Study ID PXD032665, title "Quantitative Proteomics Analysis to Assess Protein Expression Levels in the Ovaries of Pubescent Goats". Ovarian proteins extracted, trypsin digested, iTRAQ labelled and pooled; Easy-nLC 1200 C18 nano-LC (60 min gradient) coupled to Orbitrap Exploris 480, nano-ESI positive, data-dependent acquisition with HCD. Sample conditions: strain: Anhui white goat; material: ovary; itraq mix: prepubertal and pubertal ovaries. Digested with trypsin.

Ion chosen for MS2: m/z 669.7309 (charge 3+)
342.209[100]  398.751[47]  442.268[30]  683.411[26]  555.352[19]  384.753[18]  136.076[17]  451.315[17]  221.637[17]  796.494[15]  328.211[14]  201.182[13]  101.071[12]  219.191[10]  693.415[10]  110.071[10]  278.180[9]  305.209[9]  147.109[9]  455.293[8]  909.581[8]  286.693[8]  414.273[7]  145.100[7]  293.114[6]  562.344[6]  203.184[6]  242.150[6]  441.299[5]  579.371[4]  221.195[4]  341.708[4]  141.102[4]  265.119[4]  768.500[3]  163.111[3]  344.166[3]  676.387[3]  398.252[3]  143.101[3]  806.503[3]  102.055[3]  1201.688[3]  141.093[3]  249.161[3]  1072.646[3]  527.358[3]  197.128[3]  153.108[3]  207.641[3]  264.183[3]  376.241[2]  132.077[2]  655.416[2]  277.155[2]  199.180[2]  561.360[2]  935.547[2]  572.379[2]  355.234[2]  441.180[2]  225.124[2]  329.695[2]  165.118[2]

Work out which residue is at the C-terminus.
Lysine (K).

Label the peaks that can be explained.
  451.315 y1 +K(itraq8)
  579.371 y2 +Q
  693.415 y3 +N
  806.503 y4 +I
  935.547 y5 +E
  442.268 b1 +(itraq8)-H
  221.637 b1^2
  555.352 b2 +L
  278.180 b2^2
  683.411 b3 +Q
  342.209 b3^2
  796.494 b4 +I
  398.751 b4^2
  909.581 b5 +I
  455.293 b5^2
  1072.646 b6 +Y
  1201.688 b7 +E
  561.360 y2-H2O
  562.344 y2-NH3
  676.387 y3-NH3
  414.273 a1
  527.358 a2
  655.416 a3
  768.500 a4
  242.150 internal LQ
  249.161 internal IY-CO
  265.119 internal YE-CO
  277.155 internal IY
  293.114 internal YE
  355.234 internal LQI
  101.071 imm(Q)
  102.055 imm(E)
  110.071 imm(H)
  136.076 imm(Y)
  305.209 tag ion

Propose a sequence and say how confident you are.
(itraq8)-HLQIIYEINQK(itraq8)
Estimated confidence: 99%

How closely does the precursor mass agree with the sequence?
Computed m/z 669.7331, giving -3.3 ppm error.